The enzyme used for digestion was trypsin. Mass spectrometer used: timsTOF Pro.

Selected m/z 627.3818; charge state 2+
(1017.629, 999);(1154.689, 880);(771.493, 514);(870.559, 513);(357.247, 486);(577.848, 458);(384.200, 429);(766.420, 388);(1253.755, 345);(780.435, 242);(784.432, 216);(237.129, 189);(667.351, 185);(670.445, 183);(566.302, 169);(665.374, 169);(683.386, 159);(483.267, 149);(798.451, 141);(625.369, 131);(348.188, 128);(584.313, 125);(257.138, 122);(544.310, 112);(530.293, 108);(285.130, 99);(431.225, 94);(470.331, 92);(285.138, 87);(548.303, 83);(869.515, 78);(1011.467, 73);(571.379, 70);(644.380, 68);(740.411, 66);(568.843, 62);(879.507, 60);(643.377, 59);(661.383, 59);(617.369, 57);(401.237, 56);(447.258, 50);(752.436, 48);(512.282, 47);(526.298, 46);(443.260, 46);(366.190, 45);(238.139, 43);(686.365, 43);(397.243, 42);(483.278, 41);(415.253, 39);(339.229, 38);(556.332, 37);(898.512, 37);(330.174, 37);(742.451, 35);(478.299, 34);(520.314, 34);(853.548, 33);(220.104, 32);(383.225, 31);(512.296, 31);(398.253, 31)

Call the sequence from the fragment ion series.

Given a precursor m/z of 627.3818 and a charge of 2+, the neutral mass equals 1252.749 Da.

With water plus a proton (19.018) as the starting point, the y ladder from the C-terminus reads:
y ion 357.247: +338.229 = a gap, left open
y ion 470.331: +113.084 = L/I
y ion 571.379: +101.048 = T
y ion 670.445: +99.066 = V
y ion 771.493: +101.048 = T
y ion 870.559: +99.066 = V
y ion 1017.629: +147.070 = F
y ion 1154.689: +137.060 = H
Gap between the last y ion and the whole peptide (MH+): 99.07 = V

Reading the b ions from the N-terminus, with a proton (1.007) as the start:
b2 237.129: +236.122 = possibly H + V
b3 384.200: +147.071 = F
b4 483.267: +99.067 = V
b5 584.313: +101.046 = T
b6 683.386: +99.073 = V
b7 784.432: +101.046 = T

Reading, N- to C-terminus: VHFVTVTL<gap 338.229> (unresolved stretches are given as masses). L is written for L/I.

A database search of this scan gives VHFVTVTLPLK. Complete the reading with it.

The gap of 338.229 is PLK, calculated 338.232.
Total: 1252.754 Da calculated, 1252.749 Da from the precursor.

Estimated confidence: secure
Fragment annotation: 357.25 = y3 | 470.33 = y4 | 571.38 = y5 | 670.45 = y6 | 771.49 = y7 | 870.56 = y8 | 1017.63 = y9 | 1154.69 = y10 | 577.85 = y10++ | 237.13 = b2 | 384.20 = b3 | 483.27 = b4 | 584.31 = b5 | 683.39 = b6 | 784.43 = b7 | 568.84 = y10-H2O++ | 366.19 = b3-H2O | 566.30 = b5-H2O | 665.37 = b6-H2O | 766.42 = b7-H2O | 879.51 = b8-H2O | 1253.76 = prec | 257.14 = int(HF-CO) | 285.13 = int(HF) | 348.19 = int(FVT) | 401.24 = int(VTVT) | 415.25 = int(TVTL) | 447.26 = int(FVTV)